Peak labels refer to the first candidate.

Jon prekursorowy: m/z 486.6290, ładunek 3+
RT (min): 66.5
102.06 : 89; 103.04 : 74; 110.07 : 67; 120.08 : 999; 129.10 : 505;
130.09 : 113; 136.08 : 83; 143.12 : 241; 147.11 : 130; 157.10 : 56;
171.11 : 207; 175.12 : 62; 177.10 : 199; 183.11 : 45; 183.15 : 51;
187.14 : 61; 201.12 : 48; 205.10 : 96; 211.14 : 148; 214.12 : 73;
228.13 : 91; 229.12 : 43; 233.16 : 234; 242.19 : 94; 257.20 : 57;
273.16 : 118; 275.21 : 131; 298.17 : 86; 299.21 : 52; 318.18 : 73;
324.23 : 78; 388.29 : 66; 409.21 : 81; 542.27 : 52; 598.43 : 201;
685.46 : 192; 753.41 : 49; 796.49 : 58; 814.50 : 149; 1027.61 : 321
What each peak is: 147.11 -> y1, 275.21 -> y2, 388.29 -> y3, 598.43 -> y5, 685.46 -> y6, 814.50 -> y7, 1027.61 -> y10, 171.11 -> b2, 318.18 -> b3, 129.10 -> y1-H2O, 130.09 -> y1-NH3, 257.20 -> y2-H2O, 796.49 -> y7-H2O, 143.12 -> a2, 157.10 -> internal GV, 177.10 -> internal GF-CO, 183.15 -> internal PL-CO, 201.12 -> internal VE-CO, 205.10 -> internal GF, 211.14 -> internal PL, 214.12 -> internal GGV, 228.13 -> internal IGG, 229.12 -> internal VE, 242.19 -> internal IK, 298.17 -> internal SPL, 324.23 -> internal PLI, 102.06 -> Imm-E, 120.08 -> Imm-F
Putative peptide: IGFIGGVESPLIKK
Confidence: 99%
PTMs: none
Elemental formula: C69H116N16O18
Explained intensity: 82%
Bond coverage: 9 of 13
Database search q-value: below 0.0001
Protein: Basic membrane family protein (BG04_1048, A0A0B6AST6)
Neutral mass: 1456.865 Da

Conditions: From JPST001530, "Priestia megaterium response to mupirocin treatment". Material from Priestia megaterium NBRC 15308 = ATCC 14581 was analysed. Proteolysis was carried out with trypsin. Run on Q Exactive.